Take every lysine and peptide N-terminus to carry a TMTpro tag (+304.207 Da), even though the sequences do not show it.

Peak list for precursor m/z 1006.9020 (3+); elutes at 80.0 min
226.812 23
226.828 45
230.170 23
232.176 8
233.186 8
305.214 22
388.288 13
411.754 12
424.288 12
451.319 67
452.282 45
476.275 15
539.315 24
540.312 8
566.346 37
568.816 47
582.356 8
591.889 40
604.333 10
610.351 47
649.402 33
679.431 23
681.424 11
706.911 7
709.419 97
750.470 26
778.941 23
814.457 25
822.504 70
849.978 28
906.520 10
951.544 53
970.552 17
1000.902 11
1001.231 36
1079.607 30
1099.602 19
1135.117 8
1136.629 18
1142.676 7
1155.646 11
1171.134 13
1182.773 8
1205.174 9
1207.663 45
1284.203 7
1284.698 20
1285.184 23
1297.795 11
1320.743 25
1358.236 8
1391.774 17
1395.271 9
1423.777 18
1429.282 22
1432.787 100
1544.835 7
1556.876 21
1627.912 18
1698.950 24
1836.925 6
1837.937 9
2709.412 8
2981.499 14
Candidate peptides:
* FSAVLEQGAIAAGSDDKAIDK | 99%
PTMs: only the fixed ones
Formula: C115[13C]21H223N27[15N]6O42
Theoretical neutral mass: 3017.6855 Da
Error: -0.4 ppm
Intensity explained: 70%
Backbone bonds with an ion: 19 of 20
Ion assignments:
mz,ion
305.214,intact tag
424.288,a(1)
451.319,y(1)
452.282,b(1)
539.315,b(2)
566.346,y(2)
582.356,a(3)
591.889,y(5)(2+)
610.351,b(3)
649.402,y(6)(2+)
679.431,y(3)
681.424,a(4)
706.911,y(7)(2+)
709.419,b(4)
750.470,y(4)
778.941,y(9)(2+)
814.457,y(10)(2+)
822.504,b(5)
849.978,y(11)(2+)
906.520,y(12)(2+)
951.544,b(6)
970.552,y(14)(2+)
1000.902,precursor-H2O(3+)
1001.231,precursor-NH3(3+)
1079.607,b(7)
1135.117,b(17)(2+)
1136.629,b(8)
1155.646,y(17)(2+)
1182.773,y(5)
1205.174,y(18)(2+)
1207.663,b(9)
1284.203,y(20)(2+)
1284.698,b(20)(2+)
1297.795,y(6)
1320.743,b(10)
1391.774,b(11)
1556.876,y(9)
1627.912,y(10)
1698.950,y(11)
1836.925,b(16)
1837.937,b(16) 13C

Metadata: Digested with trypsin. MS instrument: Orbitrap Fusion Lumos.